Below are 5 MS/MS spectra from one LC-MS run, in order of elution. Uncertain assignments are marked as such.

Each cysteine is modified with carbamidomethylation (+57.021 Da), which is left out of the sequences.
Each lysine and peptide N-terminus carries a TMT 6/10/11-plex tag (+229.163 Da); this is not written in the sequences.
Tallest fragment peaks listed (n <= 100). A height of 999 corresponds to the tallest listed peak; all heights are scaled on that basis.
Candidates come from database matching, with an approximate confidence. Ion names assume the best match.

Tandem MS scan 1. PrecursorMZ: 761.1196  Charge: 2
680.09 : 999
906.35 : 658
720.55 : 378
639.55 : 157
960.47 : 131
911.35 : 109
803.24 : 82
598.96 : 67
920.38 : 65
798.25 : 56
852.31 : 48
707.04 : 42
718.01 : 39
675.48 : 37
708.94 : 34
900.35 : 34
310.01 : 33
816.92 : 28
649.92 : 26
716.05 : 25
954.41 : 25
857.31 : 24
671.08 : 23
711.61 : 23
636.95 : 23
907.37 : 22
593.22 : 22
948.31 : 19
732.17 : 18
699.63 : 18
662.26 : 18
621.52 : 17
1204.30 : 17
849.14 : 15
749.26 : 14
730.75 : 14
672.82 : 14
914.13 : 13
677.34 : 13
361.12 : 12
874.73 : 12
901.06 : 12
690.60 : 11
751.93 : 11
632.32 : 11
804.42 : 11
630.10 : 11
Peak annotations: no assignments
Peptide: unassigned

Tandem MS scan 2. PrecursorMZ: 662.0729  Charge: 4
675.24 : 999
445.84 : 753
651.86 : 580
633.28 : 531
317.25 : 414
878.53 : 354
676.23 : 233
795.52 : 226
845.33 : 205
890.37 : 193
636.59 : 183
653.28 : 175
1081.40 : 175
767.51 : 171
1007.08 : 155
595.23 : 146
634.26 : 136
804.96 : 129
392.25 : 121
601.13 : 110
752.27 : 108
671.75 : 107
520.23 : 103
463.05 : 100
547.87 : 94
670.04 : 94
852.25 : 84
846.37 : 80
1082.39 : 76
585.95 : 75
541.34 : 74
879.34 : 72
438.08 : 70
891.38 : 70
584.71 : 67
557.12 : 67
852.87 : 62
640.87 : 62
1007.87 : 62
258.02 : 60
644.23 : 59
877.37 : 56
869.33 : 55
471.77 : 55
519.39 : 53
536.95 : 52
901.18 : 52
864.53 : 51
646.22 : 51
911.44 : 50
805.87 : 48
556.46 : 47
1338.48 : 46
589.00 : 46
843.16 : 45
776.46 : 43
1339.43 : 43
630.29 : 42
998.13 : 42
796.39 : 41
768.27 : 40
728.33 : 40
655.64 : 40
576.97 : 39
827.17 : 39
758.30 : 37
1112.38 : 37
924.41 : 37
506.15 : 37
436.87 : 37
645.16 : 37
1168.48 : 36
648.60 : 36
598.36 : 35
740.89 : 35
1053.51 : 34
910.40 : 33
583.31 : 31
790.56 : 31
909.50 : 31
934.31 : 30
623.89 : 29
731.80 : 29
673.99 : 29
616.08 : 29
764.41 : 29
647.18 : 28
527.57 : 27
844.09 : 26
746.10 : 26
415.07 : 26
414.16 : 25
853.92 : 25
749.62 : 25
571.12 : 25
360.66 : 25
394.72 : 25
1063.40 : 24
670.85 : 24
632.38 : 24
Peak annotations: no assignments
Peptide: unidentified

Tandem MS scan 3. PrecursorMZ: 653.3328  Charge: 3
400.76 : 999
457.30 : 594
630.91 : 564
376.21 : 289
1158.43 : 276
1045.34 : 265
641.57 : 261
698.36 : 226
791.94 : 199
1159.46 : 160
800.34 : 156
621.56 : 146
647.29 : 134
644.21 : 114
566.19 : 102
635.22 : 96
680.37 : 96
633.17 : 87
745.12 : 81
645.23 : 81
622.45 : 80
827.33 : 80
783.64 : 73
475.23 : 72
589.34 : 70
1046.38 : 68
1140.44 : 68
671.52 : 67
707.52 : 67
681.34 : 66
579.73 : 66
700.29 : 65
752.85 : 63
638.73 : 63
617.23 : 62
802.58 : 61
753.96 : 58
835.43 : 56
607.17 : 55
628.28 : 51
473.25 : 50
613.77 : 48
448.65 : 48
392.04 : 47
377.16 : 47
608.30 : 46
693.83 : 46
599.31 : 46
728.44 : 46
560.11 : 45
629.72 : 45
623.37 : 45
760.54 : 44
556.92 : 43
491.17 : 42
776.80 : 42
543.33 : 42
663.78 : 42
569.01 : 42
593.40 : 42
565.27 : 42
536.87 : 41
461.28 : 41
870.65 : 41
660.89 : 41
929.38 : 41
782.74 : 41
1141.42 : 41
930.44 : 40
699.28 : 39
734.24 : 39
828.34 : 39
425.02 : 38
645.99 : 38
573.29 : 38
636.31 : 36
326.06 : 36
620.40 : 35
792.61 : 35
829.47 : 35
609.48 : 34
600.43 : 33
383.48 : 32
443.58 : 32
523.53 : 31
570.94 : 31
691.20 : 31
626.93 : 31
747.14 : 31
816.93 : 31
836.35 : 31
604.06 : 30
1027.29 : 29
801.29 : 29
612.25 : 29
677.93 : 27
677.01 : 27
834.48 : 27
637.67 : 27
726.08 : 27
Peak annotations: no assignments
Peptide: no reliable match

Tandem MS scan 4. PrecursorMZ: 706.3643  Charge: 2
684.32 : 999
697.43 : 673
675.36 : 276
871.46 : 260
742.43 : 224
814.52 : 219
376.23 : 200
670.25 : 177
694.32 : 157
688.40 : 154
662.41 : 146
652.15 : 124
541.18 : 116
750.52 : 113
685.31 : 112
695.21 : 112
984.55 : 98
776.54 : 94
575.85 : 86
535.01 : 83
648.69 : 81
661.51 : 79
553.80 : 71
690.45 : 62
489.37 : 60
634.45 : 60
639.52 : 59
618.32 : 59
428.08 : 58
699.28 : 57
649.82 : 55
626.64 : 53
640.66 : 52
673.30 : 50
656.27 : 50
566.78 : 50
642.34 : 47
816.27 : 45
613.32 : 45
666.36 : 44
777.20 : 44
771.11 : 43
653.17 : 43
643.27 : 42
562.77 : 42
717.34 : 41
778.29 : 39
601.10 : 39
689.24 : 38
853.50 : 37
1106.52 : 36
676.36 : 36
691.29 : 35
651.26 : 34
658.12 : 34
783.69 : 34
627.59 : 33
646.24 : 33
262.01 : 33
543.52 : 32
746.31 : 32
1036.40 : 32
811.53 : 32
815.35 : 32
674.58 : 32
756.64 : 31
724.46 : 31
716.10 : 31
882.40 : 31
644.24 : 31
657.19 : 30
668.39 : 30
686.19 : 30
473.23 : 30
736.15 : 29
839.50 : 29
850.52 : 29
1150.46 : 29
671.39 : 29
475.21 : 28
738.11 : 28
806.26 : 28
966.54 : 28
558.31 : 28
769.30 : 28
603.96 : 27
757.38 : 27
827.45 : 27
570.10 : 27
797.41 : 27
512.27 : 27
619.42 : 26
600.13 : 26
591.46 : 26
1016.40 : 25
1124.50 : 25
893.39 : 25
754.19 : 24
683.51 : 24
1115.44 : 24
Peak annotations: no assignments
Peptide: no reliable match

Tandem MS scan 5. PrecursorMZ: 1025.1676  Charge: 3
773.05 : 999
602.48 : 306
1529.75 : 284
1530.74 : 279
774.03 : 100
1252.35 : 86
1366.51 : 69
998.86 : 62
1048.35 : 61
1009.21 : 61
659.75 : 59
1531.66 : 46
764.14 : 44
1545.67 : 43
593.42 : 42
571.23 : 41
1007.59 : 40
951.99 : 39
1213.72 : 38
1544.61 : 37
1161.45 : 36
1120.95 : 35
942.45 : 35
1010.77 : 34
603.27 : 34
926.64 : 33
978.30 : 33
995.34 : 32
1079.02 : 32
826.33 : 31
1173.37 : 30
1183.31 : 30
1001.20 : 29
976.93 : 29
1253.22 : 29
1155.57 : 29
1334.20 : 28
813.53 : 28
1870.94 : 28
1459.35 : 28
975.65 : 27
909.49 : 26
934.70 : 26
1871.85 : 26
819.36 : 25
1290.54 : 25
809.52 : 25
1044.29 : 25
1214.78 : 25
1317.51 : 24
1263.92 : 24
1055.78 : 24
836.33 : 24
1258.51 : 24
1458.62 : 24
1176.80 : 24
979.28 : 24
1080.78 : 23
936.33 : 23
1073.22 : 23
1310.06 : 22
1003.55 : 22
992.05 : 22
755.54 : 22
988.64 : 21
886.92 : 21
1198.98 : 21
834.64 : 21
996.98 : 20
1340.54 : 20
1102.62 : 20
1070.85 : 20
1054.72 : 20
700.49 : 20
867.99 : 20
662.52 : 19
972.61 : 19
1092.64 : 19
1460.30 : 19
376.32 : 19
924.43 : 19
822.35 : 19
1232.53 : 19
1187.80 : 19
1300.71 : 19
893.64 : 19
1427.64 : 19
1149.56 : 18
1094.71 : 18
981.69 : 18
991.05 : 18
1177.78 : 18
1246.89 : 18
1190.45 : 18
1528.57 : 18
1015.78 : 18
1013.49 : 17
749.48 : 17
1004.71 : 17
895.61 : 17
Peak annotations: b3 571.23, y10^2 602.48, y11^2 659.75, y13^2 773.05, b5 813.53, b6 926.64, b8 1155.57, y21^2 1252.35, b19^2 1258.51, b11 1529.75, b11+i 1530.74, y13 1544.61, y13+i 1545.67, b14 1870.94, b14+i 1871.85
Peptide: ILDELLQTCVDPEDCPVCEVAGRR (0.90)
PTMs: only the fixed ones
Calculated mass: 3072.4881 Da
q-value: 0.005
Protein: von Willebrand factor (VWF, P04275)
Protein positions: 1182-1205
Species: Homo sapiens

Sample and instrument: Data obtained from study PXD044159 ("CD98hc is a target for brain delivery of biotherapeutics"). The biological material was derived from Homo sapiens. Peptides were generated by digestion with trypsin. For these measurements the instrument was Orbitrap Fusion and fragmentation was done by CID. Fragment tolerance: 0.5 m/z.